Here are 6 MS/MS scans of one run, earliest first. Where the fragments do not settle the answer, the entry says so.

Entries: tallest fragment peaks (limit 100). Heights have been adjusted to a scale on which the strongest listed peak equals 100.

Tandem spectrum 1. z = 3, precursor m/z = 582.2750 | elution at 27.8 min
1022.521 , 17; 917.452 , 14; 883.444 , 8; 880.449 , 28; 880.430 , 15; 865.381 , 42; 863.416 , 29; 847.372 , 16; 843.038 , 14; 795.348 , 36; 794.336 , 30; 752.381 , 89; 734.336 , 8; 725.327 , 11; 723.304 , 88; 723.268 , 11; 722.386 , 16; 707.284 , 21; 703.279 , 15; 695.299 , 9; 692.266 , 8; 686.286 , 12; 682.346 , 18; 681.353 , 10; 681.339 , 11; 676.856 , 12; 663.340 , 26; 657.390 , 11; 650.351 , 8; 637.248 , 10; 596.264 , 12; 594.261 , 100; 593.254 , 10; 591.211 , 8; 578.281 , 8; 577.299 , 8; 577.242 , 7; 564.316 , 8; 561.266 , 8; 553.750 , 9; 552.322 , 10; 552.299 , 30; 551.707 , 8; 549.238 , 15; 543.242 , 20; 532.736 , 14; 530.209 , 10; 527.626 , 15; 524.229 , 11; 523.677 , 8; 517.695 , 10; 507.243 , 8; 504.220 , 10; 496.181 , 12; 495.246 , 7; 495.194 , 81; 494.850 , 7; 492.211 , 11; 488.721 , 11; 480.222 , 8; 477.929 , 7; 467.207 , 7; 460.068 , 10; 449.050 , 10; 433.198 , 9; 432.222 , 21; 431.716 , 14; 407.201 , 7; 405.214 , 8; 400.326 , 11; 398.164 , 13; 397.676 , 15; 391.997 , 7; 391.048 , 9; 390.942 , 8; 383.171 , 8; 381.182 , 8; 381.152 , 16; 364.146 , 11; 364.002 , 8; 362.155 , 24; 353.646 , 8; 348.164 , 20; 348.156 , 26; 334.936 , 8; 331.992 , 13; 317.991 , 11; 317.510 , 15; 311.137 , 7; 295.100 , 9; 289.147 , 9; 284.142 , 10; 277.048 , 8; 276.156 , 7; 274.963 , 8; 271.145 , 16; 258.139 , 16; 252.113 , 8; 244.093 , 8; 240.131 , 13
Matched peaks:
internal EN	244.093
b2	252.113
y2	276.156
b6-NH3++	353.646
b6++	362.155
b3	381.152
b7++	397.676
y7-H2O++	431.716
b8++	433.198
internal HENV	480.222
internal QAEY	492.211
b4	495.194
b10-NH3++	524.229
b10++	532.736
y4	552.299
b5-NH3	577.242
b5	594.261
y5-H2O	663.340
y5	681.339
b6	723.304
y6	752.381
b7	794.336
b8-H2O	847.372
y7-NH3	863.416
b8	865.381
y7	880.449
y9	1022.521
Leading candidate: (cam)-GHENVEAAQAEYIEK (prob. 0.65); else GH(cam)ENVEAAQAEYIEK (prob. 0.05)

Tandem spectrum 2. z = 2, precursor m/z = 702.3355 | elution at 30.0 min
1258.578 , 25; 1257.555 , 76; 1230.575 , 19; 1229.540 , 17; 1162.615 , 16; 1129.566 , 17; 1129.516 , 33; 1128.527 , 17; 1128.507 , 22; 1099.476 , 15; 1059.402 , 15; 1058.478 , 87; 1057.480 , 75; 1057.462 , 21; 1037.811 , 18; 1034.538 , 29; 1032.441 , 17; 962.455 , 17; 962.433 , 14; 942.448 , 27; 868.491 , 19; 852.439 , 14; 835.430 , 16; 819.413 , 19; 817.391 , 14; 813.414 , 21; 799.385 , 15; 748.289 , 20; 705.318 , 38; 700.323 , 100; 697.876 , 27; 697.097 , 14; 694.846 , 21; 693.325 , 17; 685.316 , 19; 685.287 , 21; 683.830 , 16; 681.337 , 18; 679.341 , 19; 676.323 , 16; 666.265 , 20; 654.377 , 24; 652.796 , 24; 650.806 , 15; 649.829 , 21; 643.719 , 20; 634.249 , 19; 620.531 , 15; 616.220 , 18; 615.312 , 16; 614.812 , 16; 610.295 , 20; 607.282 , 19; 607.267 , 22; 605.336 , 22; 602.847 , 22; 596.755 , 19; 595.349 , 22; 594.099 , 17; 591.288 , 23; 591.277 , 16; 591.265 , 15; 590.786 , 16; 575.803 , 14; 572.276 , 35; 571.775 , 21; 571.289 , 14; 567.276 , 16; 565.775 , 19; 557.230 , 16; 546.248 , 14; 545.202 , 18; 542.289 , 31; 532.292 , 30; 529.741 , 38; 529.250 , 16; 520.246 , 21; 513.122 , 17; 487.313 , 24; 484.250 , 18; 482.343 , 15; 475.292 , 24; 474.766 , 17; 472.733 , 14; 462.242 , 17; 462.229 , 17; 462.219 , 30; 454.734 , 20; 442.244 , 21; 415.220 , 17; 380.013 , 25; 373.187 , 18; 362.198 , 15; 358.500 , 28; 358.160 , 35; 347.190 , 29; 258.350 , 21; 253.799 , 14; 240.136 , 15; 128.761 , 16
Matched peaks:
y3	347.190
internal LDE	358.160
b3	442.244
y4	462.219
b8-H2O++	520.246
b8++	529.250
b4	571.289
y5	591.265
precursor-H2O++	693.325
b5	700.323
b6	813.414
b7	942.448
y8	962.433
b8	1057.480
b8 13C	1058.478
b9	1128.507
b10	1257.555
Leading candidate: (cam)-RLDEELEDAEK (prob. 0.45); else RLD(cam)EELEDAEK (prob. 0.15)

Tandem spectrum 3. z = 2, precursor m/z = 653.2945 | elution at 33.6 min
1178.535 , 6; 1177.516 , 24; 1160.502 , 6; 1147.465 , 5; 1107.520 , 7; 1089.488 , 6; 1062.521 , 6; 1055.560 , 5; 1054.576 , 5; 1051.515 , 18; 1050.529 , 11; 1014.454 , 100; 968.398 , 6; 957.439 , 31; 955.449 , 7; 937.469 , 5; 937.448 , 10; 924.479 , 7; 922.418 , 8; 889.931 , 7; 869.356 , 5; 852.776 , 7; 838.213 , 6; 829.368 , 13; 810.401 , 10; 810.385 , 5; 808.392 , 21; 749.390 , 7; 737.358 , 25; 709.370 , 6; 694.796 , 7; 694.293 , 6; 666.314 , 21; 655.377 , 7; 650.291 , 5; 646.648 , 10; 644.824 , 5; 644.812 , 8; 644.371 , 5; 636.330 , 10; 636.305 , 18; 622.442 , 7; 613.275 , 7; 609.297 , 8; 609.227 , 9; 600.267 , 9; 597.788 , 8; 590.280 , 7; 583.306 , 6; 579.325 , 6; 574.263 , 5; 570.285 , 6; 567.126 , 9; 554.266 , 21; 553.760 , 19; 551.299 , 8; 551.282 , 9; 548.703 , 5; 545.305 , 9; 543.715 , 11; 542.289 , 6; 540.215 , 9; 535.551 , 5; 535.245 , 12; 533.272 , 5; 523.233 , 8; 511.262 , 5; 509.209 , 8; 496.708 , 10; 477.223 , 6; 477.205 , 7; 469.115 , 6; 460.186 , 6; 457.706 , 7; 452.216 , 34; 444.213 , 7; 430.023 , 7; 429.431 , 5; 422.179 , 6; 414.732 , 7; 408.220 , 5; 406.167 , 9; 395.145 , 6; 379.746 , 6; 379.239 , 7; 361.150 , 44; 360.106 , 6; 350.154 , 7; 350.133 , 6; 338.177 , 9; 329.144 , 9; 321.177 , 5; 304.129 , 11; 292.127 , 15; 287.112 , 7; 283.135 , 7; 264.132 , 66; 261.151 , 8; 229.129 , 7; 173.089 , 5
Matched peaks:
a2	264.132
b2	292.127
y3	321.177
internal AYD	350.133
b4	406.167
y4	452.216
b5	477.205
y5-H2O	533.272
y5	551.282
y6	666.314
y7	829.368
y9	957.439
y10	1014.454
y11-NH3	1160.502
y11	1177.516
Leading candidate: (cam)-AYGGAYDVMSSK (prob. 0.80)

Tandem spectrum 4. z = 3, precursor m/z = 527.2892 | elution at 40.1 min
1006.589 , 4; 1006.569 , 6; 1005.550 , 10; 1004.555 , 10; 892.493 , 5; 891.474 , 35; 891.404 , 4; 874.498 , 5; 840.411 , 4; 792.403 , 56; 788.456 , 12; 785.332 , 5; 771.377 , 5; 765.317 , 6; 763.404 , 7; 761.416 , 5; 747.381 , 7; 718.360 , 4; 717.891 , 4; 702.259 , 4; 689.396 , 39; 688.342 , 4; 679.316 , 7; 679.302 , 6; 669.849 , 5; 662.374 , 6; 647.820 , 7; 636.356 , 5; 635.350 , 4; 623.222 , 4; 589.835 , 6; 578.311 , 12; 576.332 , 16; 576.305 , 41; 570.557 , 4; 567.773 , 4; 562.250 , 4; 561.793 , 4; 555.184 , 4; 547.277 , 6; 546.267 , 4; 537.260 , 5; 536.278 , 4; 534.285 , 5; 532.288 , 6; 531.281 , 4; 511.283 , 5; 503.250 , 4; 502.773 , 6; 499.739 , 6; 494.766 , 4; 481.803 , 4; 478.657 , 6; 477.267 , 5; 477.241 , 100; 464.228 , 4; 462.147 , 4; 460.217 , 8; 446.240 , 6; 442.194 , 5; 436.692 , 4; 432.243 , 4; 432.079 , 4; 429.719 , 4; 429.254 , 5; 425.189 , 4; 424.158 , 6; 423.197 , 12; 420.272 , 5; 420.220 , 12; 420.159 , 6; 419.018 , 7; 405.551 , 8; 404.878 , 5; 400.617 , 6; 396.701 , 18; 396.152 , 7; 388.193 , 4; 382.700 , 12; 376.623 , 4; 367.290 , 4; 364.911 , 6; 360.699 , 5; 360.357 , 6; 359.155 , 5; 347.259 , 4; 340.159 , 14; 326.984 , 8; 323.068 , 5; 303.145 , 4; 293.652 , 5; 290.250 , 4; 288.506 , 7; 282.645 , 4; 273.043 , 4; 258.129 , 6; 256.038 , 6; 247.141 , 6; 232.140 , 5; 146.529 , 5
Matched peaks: -
Leading candidate: unassigned

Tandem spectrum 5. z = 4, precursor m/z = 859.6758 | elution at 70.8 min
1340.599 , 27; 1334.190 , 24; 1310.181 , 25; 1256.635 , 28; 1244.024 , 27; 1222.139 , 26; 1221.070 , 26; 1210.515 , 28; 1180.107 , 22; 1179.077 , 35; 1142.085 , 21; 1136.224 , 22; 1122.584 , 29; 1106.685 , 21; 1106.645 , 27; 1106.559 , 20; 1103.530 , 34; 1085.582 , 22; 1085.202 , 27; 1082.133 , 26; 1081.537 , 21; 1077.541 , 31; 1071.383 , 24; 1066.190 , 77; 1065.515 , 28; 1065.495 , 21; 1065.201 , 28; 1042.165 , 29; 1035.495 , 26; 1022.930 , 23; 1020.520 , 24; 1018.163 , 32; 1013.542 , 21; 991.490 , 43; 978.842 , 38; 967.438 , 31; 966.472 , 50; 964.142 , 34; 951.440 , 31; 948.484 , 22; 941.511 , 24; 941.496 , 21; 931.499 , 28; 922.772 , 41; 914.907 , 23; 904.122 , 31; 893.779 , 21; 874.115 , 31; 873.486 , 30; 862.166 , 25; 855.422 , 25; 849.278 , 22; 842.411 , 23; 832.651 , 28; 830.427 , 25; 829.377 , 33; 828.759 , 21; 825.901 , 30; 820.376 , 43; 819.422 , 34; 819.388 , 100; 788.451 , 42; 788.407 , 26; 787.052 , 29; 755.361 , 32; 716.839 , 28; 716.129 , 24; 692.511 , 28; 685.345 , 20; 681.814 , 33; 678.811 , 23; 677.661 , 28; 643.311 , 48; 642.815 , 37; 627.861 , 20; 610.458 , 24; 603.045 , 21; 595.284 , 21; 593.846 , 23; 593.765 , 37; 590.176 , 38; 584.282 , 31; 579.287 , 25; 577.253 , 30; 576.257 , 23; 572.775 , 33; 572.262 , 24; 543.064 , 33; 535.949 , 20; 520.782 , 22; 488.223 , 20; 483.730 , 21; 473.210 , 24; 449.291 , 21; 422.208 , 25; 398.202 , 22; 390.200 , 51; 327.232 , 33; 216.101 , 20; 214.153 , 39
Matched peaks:
a2	214.153
y3	390.200
y9++	483.730
b10++	520.782
y5	576.257
b12++	642.815
b12++ 13C	643.311
y13++	716.839
y8	819.388
b8	842.411
precursor-NH3++++	855.422
b9	941.496
y17++	991.490
y29+++	1065.515
b21++	1179.077
Leading candidate: (cam)-AIFTGHSAVVEDVAWHLLHESLFGSVADDQK (prob. 0.15); else AIFTGH(cam)SAVVEDVAWHLLHESLFGSVADDQK (prob. 0.15)

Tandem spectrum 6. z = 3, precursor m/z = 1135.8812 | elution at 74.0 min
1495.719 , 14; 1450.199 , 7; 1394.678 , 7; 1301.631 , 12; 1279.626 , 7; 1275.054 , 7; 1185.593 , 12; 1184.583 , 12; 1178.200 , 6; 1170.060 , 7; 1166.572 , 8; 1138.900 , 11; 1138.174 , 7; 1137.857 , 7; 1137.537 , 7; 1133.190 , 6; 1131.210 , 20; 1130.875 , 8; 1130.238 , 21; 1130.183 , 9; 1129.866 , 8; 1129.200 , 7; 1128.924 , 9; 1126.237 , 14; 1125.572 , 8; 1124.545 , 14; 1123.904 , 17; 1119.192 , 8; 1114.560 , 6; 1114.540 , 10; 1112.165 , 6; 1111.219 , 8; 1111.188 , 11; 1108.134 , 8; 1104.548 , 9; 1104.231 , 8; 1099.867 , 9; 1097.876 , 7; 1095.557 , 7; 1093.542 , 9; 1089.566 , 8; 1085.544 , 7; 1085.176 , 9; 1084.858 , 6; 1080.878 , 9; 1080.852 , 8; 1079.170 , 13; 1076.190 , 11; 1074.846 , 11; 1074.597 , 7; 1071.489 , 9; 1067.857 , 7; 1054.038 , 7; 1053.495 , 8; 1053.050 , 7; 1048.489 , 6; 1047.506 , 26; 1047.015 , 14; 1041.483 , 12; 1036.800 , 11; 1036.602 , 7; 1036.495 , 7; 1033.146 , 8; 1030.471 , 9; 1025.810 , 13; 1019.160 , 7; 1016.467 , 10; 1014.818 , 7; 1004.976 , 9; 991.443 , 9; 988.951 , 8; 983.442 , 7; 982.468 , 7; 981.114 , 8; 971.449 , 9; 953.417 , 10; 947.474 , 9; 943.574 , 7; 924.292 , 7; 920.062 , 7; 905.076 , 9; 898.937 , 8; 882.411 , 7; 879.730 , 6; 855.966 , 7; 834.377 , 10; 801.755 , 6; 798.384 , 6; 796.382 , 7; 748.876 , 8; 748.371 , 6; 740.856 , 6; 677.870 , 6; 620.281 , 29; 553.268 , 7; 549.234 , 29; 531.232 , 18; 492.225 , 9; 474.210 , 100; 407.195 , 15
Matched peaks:
b4	407.195
y3-H2O	474.210
y3	492.225
y4-H2O	531.232
y4	549.234
y5	620.281
y12++	748.371
y12++ 13C	748.876
y13-H2O++	796.382
y7	953.417
y18++	1047.015
y8-H2O	1048.489
b10-H2O	1053.495
b10	1071.489
precursor-H2O+++	1129.866
precursor-NH3+++	1130.183
b11-H2O	1166.572
b11	1184.583
b11 13C	1185.593
y12	1495.719
Leading candidate: ATYATSDFTLLELNNAANPAFNLFWAGW(ox)DR (prob. 0.40)

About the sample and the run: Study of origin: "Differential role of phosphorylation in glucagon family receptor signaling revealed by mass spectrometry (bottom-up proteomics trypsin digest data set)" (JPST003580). The sample material stems from Homo sapiens. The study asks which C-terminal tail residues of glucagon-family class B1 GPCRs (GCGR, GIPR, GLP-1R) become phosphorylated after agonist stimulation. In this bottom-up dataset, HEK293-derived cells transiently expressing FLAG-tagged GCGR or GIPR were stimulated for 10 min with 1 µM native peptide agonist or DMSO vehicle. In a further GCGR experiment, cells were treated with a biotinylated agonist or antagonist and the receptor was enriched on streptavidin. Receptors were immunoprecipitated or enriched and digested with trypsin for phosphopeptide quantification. Conditions of this sample: strain: FreeStyle 293-F; material: cells; treatment: vehicle (DMSO); time: 10 min. The proteins were cleaved with trypsin.